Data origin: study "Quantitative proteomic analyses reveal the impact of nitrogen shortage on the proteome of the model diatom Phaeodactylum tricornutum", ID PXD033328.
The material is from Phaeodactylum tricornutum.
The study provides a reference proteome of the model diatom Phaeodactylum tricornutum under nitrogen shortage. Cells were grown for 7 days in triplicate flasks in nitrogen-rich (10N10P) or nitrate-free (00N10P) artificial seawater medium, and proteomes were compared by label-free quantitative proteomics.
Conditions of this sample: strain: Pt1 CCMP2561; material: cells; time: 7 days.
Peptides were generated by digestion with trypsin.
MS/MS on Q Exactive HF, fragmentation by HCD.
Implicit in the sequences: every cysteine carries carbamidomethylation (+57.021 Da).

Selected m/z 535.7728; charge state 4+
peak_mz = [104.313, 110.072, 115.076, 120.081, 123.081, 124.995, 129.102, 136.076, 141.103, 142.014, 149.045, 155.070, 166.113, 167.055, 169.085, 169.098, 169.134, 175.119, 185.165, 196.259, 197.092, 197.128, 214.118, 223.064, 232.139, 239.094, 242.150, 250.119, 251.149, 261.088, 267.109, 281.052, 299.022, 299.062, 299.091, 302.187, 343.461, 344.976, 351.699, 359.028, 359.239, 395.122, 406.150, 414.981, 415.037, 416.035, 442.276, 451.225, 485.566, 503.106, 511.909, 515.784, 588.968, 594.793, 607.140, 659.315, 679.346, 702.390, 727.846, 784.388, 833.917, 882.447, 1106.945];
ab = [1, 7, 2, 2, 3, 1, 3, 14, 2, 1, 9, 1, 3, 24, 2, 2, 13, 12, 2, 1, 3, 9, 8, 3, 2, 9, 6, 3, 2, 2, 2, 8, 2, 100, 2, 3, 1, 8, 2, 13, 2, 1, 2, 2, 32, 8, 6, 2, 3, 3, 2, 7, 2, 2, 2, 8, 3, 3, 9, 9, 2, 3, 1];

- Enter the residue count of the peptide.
  A total of 17 residues.

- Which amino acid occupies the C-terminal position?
  Arginine, written R.

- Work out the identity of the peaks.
  175.119 → y1
166.113 → y2 2+
702.390 → y5
351.699 → y5 2+
594.793 → y9 2+
659.315 → y10 2+
727.846 → y11 2+
485.566 → y11 3+
784.388 → y12 2+
833.917 → y13 2+
882.447 → y14 2+
214.118 → b2
197.092 → b2-NH3
110.072 → H immonium
136.076 → Y immonium

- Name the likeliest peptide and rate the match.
  VNYPVIHEEIEDEIERR 0.99

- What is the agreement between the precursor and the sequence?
  m/z calculated: 535.7722. Resulting error: +1.1 ppm.

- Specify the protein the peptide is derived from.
  Uncharacterized protein (PHATRDRAFT_49053, B7G9C2), residues 185 to 201.

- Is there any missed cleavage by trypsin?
  Yes, 1; the enzyme did not cut after R16.

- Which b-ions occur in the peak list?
  b2.